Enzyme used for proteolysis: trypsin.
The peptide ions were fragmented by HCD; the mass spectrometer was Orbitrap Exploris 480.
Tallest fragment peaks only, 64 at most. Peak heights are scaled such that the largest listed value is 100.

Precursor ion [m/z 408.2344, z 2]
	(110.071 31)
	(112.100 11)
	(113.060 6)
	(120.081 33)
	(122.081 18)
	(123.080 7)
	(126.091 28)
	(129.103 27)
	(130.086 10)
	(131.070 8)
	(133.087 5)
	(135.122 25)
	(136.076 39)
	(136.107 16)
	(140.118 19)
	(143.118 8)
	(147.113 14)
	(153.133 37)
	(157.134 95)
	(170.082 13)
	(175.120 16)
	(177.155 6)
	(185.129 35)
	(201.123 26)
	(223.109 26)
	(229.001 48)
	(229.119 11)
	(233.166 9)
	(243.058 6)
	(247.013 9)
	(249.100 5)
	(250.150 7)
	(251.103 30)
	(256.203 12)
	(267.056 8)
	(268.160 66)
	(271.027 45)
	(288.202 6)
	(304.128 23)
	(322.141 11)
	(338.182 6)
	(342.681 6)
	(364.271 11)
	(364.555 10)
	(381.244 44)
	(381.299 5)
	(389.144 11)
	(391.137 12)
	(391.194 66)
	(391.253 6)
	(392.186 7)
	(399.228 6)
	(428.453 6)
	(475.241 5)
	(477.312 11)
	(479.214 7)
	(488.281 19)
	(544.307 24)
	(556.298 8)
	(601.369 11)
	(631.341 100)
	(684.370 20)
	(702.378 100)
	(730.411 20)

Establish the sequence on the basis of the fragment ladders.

The precursor m/z of 408.2344 at charge 2+ translates to a neutral mass of 814.454 Da.

y ions, from the C-terminus, starting at water plus a proton (19.018):
y1 153.133: +134.115 = K(+6.02)
y2 268.160: +115.027 = D
y3 381.244: +113.084 = L/I
y4 544.307: +163.063 = Y
y5 631.341: +87.034 = S
y6 702.378: +71.037 = A
Delta mass, final y ion to intact peptide (MH+): 113.08 = L/I

It matches LASYLDK[Label:13C(6)], which is 814.453 Da by calculation. Telling L from I takes more than these masses.

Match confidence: near certain
Peak assignments: y1 at 153.133, y2 at 268.160, y3 at 381.244, y4 at 544.307, y5 at 631.341, y6 at 702.378, b2 at 185.129, y1-H2O at 135.122, y1-NH3 at 136.107, y2-H2O at 250.150, y6-H2O at 684.370, a2 at 157.134, p-H2O^2 at 399.228, internal-LD-CO at 201.123, internal-SY-CO at 223.109, internal-LD at 229.119, internal-SY at 251.103, internal-ASY-H2O at 304.128, internal-ASY at 322.141, internal-SYLD at 479.214, imm(Y) at 136.076